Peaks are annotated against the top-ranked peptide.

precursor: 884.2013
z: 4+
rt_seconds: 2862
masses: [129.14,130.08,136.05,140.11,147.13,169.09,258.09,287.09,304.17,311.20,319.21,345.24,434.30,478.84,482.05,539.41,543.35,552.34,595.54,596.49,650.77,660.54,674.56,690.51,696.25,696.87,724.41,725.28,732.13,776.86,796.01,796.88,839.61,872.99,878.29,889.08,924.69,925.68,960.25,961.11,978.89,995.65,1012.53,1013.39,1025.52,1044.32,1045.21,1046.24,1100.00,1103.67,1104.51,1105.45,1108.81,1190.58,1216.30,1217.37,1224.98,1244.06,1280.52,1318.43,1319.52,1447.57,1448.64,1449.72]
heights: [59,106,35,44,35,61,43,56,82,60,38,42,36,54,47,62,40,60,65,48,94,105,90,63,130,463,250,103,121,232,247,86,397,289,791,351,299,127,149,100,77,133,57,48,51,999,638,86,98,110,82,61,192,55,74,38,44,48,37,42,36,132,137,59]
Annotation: 147.13 is y1 | 839.61 is y17^2+ | 889.08 is y18^2+ | 924.69 is y19^2+ | 960.25 is y20^2+ | 995.65 is y21^2+ | 1044.32 is y22^2+ | 696.87 is y22^3+ | 1108.81 is y23^2+ | 1216.30 is y25^2+ | 1280.52 is y26^2+ | 304.17 is b2 | 1103.67 is b9 | 552.34 is b9^2+ | 1190.58 is b10 | 1318.43 is b11 | 1447.57 is b12 | 724.41 is b12^2+ | 130.08 is y1-NH3 | 258.09 is y2-NH3 | 1012.53 is b20-H2O^2+ | 1100.00 is y23-NH3^2+ or y23-H2O^2+ | 1104.51 is b9 13C | 1319.52 is b11 13C | 1448.64 is b12 13C
Assignment: FRPENQTTESQEPAAAVGGAVSAAMVKPHPTVQK
Confidence in the match: 90%
PTMs: none
Formula: C152H245N45O50S
Monoisotopic mass: 3532.7733 Da
Precursor error: +0.8 ppm
Share of listed intensity explained: 50%
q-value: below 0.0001
Protein's organism: Mus musculus
Observed mass: 3532.776 Da

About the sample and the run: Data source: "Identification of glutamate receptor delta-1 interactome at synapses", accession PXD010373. Material from Mus musculus was analysed. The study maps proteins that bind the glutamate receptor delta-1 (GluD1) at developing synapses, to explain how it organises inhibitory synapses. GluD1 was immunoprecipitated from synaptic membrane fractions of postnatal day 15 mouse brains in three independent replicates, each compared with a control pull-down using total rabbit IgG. The sample: strain: Swiss; material: brain synaptic membrane fraction; time: postnatal day 15; extract: immunoprecipitation, on-bead tryptic digest. The proteins were cleaved with trypsin. Which instrument and fragmentation? Orbitrap Fusion Lumos and HCD. The fragment scans are low resolution (about ±0.5 m/z).